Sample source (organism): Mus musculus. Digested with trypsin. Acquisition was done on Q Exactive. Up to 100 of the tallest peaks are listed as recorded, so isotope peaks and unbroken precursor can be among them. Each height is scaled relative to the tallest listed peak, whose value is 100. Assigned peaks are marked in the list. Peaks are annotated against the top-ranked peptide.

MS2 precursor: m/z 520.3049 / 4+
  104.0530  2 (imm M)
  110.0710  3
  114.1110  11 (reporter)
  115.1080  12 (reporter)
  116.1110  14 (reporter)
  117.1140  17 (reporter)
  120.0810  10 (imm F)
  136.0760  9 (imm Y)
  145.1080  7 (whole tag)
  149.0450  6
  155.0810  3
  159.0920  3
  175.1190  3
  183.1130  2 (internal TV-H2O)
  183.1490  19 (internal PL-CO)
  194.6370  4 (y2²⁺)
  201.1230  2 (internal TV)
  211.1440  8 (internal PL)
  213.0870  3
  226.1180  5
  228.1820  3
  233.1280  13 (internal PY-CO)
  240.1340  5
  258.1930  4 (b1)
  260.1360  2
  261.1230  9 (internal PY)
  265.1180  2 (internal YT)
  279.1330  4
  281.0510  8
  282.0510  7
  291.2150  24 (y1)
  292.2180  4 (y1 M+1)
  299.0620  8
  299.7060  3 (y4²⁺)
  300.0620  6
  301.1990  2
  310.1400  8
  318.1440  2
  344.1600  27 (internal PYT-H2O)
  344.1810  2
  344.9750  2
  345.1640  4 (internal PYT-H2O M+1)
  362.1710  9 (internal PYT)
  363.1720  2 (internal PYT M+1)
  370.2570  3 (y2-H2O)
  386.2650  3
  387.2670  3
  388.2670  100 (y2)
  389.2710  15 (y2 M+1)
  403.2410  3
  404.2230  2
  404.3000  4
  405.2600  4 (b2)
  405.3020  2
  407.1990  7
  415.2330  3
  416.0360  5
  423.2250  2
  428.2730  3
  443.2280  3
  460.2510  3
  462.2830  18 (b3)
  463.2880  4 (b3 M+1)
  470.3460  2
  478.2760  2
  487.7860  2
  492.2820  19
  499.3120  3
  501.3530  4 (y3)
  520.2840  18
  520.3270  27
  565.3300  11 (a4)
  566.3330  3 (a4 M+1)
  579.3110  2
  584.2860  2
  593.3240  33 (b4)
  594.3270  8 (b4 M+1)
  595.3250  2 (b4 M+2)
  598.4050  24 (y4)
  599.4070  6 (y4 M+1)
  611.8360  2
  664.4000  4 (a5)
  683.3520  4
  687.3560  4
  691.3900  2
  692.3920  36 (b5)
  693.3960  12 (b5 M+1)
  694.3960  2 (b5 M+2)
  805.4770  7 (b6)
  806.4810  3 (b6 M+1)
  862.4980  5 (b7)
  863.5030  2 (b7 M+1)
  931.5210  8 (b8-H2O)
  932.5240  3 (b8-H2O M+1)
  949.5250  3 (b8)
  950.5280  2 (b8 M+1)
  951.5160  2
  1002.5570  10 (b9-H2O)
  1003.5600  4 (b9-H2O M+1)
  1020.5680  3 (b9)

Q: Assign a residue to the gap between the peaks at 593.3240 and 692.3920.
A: The gap comes to 99.0680. The residue that fits is valine (V), residue mass 99.0684.

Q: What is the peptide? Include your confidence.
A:
#1 (+144.10)-LFGMVLGSAPYTVPLPK(+144.10) (secure, 99%)